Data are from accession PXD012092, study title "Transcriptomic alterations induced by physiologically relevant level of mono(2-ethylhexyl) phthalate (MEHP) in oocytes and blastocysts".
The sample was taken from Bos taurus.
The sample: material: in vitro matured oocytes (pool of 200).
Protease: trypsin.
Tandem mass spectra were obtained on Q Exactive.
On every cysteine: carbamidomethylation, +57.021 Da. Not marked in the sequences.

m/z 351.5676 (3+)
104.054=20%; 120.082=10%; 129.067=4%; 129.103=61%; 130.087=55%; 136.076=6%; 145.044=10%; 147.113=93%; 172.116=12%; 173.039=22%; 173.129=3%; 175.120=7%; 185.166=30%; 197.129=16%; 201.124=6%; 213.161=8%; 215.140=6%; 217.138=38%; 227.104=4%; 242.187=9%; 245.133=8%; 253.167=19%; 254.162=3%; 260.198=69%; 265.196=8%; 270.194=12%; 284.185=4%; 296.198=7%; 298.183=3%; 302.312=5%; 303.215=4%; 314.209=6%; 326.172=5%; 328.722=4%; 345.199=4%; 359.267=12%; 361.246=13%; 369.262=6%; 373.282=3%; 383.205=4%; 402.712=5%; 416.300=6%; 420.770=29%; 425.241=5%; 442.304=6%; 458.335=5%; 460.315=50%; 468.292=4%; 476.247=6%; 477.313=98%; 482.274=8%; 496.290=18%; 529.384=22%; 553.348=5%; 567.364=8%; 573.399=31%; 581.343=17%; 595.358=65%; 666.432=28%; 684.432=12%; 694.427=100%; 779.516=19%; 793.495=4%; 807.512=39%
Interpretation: VLRPEVVLK - 99%
Modifications: none; Elemental formula: C49H89N13O12; Monoisotopic mass: 1051.6754 Da; Mass error: +5.3 ppm; Explained intensity: 62%; Cleavages seen: 7 of 8; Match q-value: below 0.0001; Protein: NLR family pyrin domain containing 8 (NLRP8, E1BL33); Observed mass: 1051.681 Da
Fragment annotation: 694.427 (b6), 477.313 (y8++), 147.113 (y1), 260.198 (y2), 595.358 (b5), 129.103 (y1-H2O), 130.087 (y1-NH3), 185.166 (a2), 420.770 (y7++), 666.432 (a6), 496.290 (internal LRPE), 359.267 (y3), 270.194 (internal LR), 684.432 (y6), 242.187 (y2-H2O), 482.274 (internal RPEV), 567.364 (a5), 213.161 (b2), 369.262 (b3), 458.335 (y4), 326.172 (internal PEV), 425.241 (internal PEVV), 793.495 (b7), 227.104 (internal PE), 383.205 (internal RPE), 254.162 (internal RP), 298.183 (b5++)